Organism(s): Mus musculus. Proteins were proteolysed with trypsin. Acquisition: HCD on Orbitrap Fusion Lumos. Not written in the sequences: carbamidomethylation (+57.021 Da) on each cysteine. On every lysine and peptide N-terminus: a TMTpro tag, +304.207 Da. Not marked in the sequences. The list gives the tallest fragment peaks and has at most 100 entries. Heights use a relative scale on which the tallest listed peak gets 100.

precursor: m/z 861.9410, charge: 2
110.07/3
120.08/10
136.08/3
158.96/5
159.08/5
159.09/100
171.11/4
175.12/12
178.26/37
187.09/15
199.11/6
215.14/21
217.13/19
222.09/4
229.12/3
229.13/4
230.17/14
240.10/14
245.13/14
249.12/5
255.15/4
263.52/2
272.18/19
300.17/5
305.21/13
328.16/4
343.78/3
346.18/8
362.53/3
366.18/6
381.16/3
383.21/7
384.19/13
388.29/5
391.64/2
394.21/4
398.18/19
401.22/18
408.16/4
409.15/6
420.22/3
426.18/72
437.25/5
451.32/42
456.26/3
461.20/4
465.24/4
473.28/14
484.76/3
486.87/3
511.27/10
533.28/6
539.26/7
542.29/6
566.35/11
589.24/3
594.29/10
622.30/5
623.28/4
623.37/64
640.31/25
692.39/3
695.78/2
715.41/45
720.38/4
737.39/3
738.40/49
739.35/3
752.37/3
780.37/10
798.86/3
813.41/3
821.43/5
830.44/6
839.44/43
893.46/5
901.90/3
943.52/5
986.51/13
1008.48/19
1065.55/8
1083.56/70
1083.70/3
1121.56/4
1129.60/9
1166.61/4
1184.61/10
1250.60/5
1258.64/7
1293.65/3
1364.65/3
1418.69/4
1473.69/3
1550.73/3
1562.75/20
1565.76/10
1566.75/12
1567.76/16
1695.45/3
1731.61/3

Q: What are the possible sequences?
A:
1. CEWIDLENLAR (good, 90%)

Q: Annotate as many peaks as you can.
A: y1 +R (175.12), y4 +NLA (473.28), y6 +LE (715.41), y7 +D (830.44), y8 +I (943.52), y9 +W (1129.60), y10 +E (1258.64), b1 +C (465.24), b2 +E (594.29), b3 +W (780.37), b4 +I (893.46), b5 +D (1008.48), b6 +L (1121.56), b7 +E (1250.60), b8 +N (1364.65), y2-NH3 (229.13), y4-NH3 (456.26), y7-NH3 (813.41), a1 (437.25), a3 (752.37), immonium W (159.09), whole tag (305.21)

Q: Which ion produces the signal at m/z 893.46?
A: Identity of m/z 893.46: b4 - the first 4 residues (CEWI), charge 1+.

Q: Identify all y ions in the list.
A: y1, y4, y6, y7, y8, y9 and y10.

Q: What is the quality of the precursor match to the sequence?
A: From the calculated m/z, 861.9438, an error of -3.3 ppm follows.

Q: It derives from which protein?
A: Nucleoside diphosphate-linked moiety X motif 6 (Nudt6, Q8CH40), residues 243 to 253.